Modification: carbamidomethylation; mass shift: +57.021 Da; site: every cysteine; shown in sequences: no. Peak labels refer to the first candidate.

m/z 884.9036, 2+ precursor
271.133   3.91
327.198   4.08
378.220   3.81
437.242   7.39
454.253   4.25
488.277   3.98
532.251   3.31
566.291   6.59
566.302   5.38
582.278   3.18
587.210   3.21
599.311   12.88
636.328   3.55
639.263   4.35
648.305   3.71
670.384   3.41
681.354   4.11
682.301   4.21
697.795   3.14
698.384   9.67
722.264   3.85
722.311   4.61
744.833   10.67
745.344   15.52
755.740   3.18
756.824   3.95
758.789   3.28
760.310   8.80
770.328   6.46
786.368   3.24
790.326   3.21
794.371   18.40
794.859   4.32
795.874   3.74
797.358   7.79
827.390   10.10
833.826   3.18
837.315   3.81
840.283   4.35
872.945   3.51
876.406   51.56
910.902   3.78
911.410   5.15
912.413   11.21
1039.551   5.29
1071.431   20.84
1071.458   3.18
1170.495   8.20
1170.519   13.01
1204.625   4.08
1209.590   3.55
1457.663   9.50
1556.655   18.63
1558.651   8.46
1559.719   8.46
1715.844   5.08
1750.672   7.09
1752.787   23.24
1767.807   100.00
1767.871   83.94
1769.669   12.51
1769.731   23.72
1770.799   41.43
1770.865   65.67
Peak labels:
y4: 566.291
y6 +CA: 797.358
y7 +N: 911.410
y8 +C: 1071.431
y9 +V: 1170.495
y13: 1556.655
b3 +VIN: 327.198
b6 +SGQ: 599.311
b7 +V: 698.384
b13^2+: 744.833
b14^2+ +V: 794.371
y13-17^2+: 770.328
b6-17: 582.278
b7-17: 681.354
a7: 670.384
prec-17^2+: 876.406
Peptide: VINSGQVCNCAERVY (0.99)
Modifications: only the fixed ones
Elemental formula: C72H117N23O25S2
Theoretical neutral mass: 1767.8032 Da
Bond coverage: 9 of 14
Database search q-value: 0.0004
Precursor neutral mass: 1767.793 Da
Order taken from the database: V1-I2, S4-Q6, C10-A11, E12-R13

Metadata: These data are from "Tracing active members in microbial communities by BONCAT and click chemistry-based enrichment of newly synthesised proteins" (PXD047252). Organisms in this study: Saccharomyces cerevisiae and Escherichia coli str. K-12 substr. W3110. Ball-mill lysis, acetone or methanol/chloroform protein extraction, click-chemistry biotin tagging, enrichment on amino acid-blocked streptavidin beads with DTT elution, FASP tryptic digestion; nanoLC timsTOF Pro in PASEF mode. Proteolysis was carried out with trypsin. Tandem mass spectra were obtained on Bruker Daltonics timsTOF series.